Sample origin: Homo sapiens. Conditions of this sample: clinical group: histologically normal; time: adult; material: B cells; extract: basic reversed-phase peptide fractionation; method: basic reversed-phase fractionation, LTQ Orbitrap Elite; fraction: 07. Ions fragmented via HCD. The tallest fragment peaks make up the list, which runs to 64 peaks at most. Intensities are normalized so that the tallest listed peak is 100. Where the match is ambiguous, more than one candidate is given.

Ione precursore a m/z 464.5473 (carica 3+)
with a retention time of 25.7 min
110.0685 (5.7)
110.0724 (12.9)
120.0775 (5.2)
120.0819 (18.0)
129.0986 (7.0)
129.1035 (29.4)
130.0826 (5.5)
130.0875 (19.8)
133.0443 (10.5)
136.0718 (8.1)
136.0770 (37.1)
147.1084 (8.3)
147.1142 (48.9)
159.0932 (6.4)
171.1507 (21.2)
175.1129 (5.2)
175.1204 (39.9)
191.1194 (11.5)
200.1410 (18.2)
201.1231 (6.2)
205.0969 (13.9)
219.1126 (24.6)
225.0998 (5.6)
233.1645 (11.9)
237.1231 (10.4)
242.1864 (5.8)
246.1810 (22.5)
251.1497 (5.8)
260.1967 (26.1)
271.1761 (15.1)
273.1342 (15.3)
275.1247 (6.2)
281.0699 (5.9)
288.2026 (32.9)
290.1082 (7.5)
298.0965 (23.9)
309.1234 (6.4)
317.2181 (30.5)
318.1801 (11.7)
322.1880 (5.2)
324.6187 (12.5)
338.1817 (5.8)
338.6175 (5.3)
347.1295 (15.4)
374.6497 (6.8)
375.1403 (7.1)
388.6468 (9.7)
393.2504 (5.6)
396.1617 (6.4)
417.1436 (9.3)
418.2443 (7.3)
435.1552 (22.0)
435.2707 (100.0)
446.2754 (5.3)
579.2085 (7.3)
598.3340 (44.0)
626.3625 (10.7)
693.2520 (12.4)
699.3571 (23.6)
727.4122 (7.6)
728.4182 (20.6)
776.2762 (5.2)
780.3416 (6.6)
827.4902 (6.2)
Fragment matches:
- 110.0724: Imm-H
- 120.0819: Imm-F
- 133.0443: a1
- 136.0770: Imm-Y
- 175.1204: y1
- 225.0998: internal HS
- 271.1761: y2-NH3
- 275.1247: internal HH
- 288.2026: y2
- 290.1082: b5(2+)
- 298.0965: b2
- 338.6175: b6-NH3(2+)
- 347.1295: b6(2+)
- 388.6468: b7-H2O(2+)
- 396.1617: internal HSGN
- 417.1436: b3-H2O
- 418.2443: y3-NH3
- 435.1552: b3
- 435.2707: y3
- 579.2085: b5
- 598.3340: y4
- 693.2520: b6
Possible sequences:
1) C[Carbamidomethyl]HHSGNTYFLR | firm
Chemical formula: C60H86N20O17S; Mass error: +0.0 ppm; Matched intensity: 46%; Precursor neutral mass: 1390.620 Da